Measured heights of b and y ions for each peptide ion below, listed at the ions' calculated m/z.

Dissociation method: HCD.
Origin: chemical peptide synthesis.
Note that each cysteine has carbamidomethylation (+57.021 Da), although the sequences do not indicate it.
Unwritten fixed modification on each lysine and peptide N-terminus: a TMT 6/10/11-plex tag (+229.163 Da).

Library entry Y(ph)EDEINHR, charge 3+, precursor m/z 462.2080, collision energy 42
156.59   10 "y2^2"
175.12   100 "y1"
312.18   34 "y2"
426.22   67 "y3"
473.20   63 "b1"
539.30   18 "y4"
602.24   20 "b2"
668.35   4 "y5"
717.27   96 "b3"
846.31   23 "b4"

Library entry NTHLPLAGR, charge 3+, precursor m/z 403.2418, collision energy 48
175.12   36 "y1"
232.14   8 "y2"
257.16   2 "y5^2"
291.66   2 "b3^2"
303.18   26 "y3"
344.21   100 "b1"
416.26   27 "y4"
445.26   59 "b2"
453.27   1 "b6^2"
513.31   25 "y5"
582.32   6 "b3"
626.40   1 "y6"

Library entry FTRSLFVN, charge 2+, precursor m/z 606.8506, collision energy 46
133.06   100 "y1"
232.13   17 "y2"
361.21   61 "b4^2"
377.24   78 "b1"
417.76   35 "b5^2"
478.29   70 "b2"
491.29   43 "b6^2"
634.39   26 "b3"
721.42   22 "b4"
735.41   9 "y6"
834.50   30 "b5"
981.57   22 "b6"

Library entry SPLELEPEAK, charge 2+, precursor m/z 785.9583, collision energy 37
317.20   55 "b1"
376.28   23 "y1"
414.26   2 "b2"
447.31   30 "y2"
527.34   12 "b3"
576.36   4 "y3"
627.86   1 "y9^2"
656.38   40 "b4"
673.41   100 "y4"
769.47   19 "b5"
802.45   15 "y5"
898.51   31 "b6"
915.53   12 "y6"
995.56   1 "b7"
1044.58   6 "y7"
1124.60   4 "b8"
1157.66   2 "y8"
1195.64   2 "b9"
1254.71   15 "y9"

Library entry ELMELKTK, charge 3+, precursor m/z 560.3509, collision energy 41
359.21   100 "b1"
376.28   55 "y1"
417.79   12 "y3^2"
472.30   68 "b2"
474.34   38 "y4^2"
477.32   83 "y2"
538.86   21 "y5^2"
601.86   36 "b6^2"
603.34   55 "b3"
604.38   43 "y6^2"
652.39   15 "b7^2"
660.92   69 "y7^2"
732.38   92 "b4"
834.58   17 "y3"
845.46   46 "b5"
947.67   12 "y4"
1076.71   15 "y5"
1207.75   6 "y6"